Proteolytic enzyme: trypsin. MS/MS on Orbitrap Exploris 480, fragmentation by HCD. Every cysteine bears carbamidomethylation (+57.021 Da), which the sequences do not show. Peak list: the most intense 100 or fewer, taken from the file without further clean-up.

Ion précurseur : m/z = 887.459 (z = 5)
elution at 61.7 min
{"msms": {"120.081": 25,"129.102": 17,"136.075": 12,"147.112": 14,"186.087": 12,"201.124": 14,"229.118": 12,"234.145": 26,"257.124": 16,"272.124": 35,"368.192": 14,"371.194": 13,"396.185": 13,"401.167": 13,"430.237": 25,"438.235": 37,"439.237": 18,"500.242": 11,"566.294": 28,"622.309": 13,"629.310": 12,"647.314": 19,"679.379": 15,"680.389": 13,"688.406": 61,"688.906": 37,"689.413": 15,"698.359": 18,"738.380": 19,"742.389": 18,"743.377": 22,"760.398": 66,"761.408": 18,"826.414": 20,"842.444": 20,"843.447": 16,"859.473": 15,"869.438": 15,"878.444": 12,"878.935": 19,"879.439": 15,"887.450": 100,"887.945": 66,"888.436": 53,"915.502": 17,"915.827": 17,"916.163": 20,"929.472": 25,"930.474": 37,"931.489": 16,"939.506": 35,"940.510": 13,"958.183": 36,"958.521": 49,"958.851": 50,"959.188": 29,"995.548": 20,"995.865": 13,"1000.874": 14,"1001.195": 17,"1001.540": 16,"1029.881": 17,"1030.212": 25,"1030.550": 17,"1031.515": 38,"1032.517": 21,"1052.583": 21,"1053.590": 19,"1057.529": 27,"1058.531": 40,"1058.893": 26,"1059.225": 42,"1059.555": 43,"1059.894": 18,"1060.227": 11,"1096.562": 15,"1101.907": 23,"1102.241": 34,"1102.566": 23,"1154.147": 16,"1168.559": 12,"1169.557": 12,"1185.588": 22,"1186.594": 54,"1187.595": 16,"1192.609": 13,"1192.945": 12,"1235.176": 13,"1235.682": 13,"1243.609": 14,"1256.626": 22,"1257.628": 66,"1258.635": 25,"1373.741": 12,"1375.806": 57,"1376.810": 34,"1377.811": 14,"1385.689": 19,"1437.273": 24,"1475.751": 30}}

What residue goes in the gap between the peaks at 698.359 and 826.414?
Subtraction gives 128.055, which matches the residue mass of glutamine (Q) (128.059).

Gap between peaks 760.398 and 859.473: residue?
That is a gap of 99.075, so it matches valine (V) (residue mass 99.068).

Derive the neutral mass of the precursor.
Using (m/z − 1.00728) × 5, the mass is 4432.259 Da.

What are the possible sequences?
QQGVSFLVGDVESSQGAFQYFGLKEEQVPLIIIQHNDGKK
Match confidence: 99%
Alternative assignments: none

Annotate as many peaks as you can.
mz,ion
147.11,y1
698.36,y6
826.41,y7
939.51,y8
1052.58,y9
1375.81,y12
688.41,y12^2
1235.18,y21^2
915.50,y23^3
958.18,y25^3
1000.87,y26^3
1029.88,y27^3
1058.89,y28^3
1101.91,y29^3
257.12,b2
500.24,b5
647.31,b6
760.40,b7
859.47,b8
1031.52,b10
129.10,y1-H2O
396.19,b4-NH3
629.31,b6-H2O
742.39,b7-H2O
743.38,b7-NH3
842.44,b8-NH3
186.09,int QG
201.12,int VE-CO
229.12,int VE
272.12,int VGD
371.19,int VGDV
401.17,int GDVE
120.08,imm(F)
136.08,imm(Y)
688.91,y12^2+i
689.41,y12^2+2i
761.41,b7+i
843.45,b8-NH3+i
940.51,y8+i
958.52,y25^3+i
958.85,y25^3+2i
959.19,y25^3+3i
1030.21,y27^3+i
1030.55,y27^3+2i
1032.52,b10+i
1053.59,y9+i
1059.23,y28^3+i
1059.56,y28^3+2i
1059.89,y28^3+3i
1102.24,y29^3+i
1102.57,y29^3+2i
1235.68,y21^2+i
1376.81,y12+i
1377.81,y12+2i